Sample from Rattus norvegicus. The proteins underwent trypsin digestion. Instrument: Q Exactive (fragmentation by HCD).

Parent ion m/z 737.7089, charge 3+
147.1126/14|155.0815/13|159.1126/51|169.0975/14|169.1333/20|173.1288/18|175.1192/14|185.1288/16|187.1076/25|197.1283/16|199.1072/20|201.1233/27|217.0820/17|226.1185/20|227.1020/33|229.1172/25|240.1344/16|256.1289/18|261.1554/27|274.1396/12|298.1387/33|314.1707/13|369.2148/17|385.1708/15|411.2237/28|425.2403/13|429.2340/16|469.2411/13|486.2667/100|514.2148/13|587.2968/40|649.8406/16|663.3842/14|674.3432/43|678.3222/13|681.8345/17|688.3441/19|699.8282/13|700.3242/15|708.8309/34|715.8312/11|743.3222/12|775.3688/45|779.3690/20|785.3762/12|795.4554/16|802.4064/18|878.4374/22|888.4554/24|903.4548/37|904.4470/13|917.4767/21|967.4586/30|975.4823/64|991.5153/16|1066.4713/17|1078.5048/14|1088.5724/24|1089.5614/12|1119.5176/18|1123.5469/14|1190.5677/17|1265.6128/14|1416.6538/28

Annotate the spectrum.
y1 = 147.1126, a2 = 201.1233, b2 = 229.1172, y2 = 261.1554, int PEA = 298.1387, int TLGP = 369.2148, int PEAS = 385.1708, b4-H2O = 411.2237, b4 = 429.2340, y4-NH3 = 469.2411, y4 = 486.2667, int PEASE = 514.2148, y6 = 674.3432, y13-H2O^2+ = 699.8282, y13-NH3^2+ = 700.3242, y13^2+ = 708.8309, y7-NH3 = 785.3762, b8 = 795.4554, y7 = 802.4064, y8 = 903.4548, y10 = 1119.5176, y11 = 1190.5677, y13 = 1416.6538

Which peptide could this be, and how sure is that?
  LDVTLGPVPEASETQSTPQNK (high)

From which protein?
EBNA1 binding protein 2 (Ebna1bp2, M0RDZ0), residues 70 to 90.